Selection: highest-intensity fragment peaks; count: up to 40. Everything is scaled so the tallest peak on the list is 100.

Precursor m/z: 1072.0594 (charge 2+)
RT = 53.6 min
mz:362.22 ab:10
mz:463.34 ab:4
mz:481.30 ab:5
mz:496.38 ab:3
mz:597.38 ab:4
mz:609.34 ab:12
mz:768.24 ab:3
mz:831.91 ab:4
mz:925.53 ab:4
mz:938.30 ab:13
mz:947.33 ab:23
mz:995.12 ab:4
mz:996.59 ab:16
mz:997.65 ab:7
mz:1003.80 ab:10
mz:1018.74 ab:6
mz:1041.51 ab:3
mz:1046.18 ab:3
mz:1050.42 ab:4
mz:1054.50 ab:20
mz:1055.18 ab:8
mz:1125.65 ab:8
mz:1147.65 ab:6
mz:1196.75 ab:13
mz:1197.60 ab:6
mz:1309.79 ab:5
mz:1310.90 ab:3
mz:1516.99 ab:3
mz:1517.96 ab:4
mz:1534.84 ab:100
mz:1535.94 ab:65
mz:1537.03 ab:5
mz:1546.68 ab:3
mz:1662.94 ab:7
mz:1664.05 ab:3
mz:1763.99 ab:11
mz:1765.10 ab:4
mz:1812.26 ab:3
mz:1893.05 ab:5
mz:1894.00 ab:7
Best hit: HIETKPQLAEANTLTYGTR
Probability correct: 99%
Also possible: none found
Modifications: none
Precursor mass error: -1.3 ppm
Cleavages seen: 12 of 18
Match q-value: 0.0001
From protein: 6-phosphogluconate dehydrogenase, decarboxylating (NWMN_2201, A0A0H3KID5)
Precursor neutral mass: 2142.104 Da
Order not fixed by the main ion series: P6-Q7, N12-L14, Y16-R19
Annotation: 1534.84 y14; 1535.94 y14 M+1; 947.33 y17(2+); 996.59 y9; 1196.75 y11; 938.30 y17-H2O(2+); 609.34 b5; 1763.99 y16; 362.22 b3-H2O; 1003.80 y18(2+); 1125.65 y10; 1662.94 y15; 997.65 y9 M+1; 1147.65 b10; 1197.60 y11 M+1; 1018.74 b9; 481.30 b4; 1309.79 y12; 1893.05 y17; 831.91 y15(2+); 1765.10 y16 M+1; 1517.96 y14-NH3; 597.38 y5; 925.53 y8; 463.34 b4-H2O; 1310.90 y12 M+1; 1664.05 y15 M+1; 496.38 y4; 768.24 y14(2+)

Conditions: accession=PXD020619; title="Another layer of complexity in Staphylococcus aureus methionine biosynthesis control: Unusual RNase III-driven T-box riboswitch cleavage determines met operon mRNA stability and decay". This one is from Staphylococcus aureus subsp. aureus str. Newman. The proteins were cleaved with trypsin. Fragmented by CID. Low-resolution MS/MS; allow 0.5 m/z on fragment masses.